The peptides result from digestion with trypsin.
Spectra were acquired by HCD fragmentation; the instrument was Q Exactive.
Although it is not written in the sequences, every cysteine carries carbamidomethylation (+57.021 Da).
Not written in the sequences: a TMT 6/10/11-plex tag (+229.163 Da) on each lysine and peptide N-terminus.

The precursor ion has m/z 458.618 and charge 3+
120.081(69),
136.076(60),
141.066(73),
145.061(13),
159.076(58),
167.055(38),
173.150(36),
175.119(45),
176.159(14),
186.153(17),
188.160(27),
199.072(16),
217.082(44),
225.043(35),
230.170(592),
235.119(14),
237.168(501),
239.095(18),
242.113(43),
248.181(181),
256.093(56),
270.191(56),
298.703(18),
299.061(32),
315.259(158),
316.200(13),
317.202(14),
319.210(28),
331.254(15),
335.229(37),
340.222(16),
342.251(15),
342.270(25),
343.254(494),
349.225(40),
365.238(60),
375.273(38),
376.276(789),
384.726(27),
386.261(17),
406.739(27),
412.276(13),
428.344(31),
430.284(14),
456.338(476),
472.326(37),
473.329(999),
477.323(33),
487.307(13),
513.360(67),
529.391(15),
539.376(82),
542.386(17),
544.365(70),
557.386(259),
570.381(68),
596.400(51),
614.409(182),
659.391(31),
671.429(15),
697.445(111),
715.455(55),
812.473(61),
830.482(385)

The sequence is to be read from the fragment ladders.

Precursor: m/z 458.618; charge: 3+; neutral mass: 1372.832 Da.

y series, C-terminal residue first, counted from water plus a proton (19.018):
y1 376.276: +357.258 = K(+229.16)
y2 473.329: +97.053 = P
y3 544.365: +71.036 = A
y4 659.391: +115.026 = D
Remaining mass between the last y ion and MH+: 714.45 = a gap, not read here

b-ion series, N-terminus onward, starting at 1.007 (a proton):
b1 343.254: +342.247 = L/I with the terminal +229.16
b2 456.338: +113.084 = L/I
b3 557.386: +101.048 = T
b4 614.409: +57.023 = G
b5 715.455: +101.046 = T
b6 830.482: +115.027 = D
Last b -> MH+ - H2O (whole peptide): 525.35 = a gap, not read here

The peptide matched here is ILTGTDAPK; its mass is calculated as 1372.833 Da. Note that the steps do not separate L from I.

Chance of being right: 99%
Fragment assignments: y2 (473.329), y1 (376.276), whole tag (230.170), y2²⁺ (237.168), b1 (343.254), b2 (456.338), b6 (830.482), b3 (557.386), b4 (614.409), a1 (315.259), b5-H2O (697.445), b3-H2O (539.376), internal-TG-H2O (141.066), y3 (544.365), b6-H2O (812.473), internal-TG (159.076), b5 (715.455), b4-H2O (596.400), internal-TD (217.082), a2 (428.344), y4 (659.391), internal-TD-H2O (199.072), a3 (529.391)